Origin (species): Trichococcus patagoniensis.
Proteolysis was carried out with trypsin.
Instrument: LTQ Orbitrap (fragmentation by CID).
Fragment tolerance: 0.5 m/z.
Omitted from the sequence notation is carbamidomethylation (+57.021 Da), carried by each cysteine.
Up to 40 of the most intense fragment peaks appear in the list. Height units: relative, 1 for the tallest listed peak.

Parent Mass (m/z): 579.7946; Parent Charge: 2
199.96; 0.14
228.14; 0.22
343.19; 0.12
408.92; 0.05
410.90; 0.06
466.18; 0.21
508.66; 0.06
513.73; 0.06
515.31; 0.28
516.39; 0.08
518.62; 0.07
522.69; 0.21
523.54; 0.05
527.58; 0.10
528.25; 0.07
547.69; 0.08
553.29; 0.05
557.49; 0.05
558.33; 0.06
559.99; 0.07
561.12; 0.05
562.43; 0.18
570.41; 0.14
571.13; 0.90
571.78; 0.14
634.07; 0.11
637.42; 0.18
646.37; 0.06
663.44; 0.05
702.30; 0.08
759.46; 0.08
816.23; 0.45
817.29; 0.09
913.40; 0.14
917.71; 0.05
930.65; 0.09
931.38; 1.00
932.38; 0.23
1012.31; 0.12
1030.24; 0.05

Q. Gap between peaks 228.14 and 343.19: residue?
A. gap=115.05; residue=aspartate (D); residue mass=115.03

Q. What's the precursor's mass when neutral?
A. Applying (m/z − 1.00728) × 2 yields 1157.575 Da.

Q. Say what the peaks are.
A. 199.96 [a2]; 228.14 [b2]; 343.19 [b3]; 408.92 [y7++]; 466.18 [y8++]; 513.73 [y9-H2O++]; 522.69 [y9++]; 571.13 [parent-H2O++]; 702.30 [y5]; 759.46 [y6]; 816.23 [y7]; 817.29 [y7 M+1]; 913.40 [y8-H2O]; 931.38 [y8]; 932.38 [y8 M+1]; 1012.31 [b9]

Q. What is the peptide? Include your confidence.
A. NLDGGYKTYK
Probability: 99%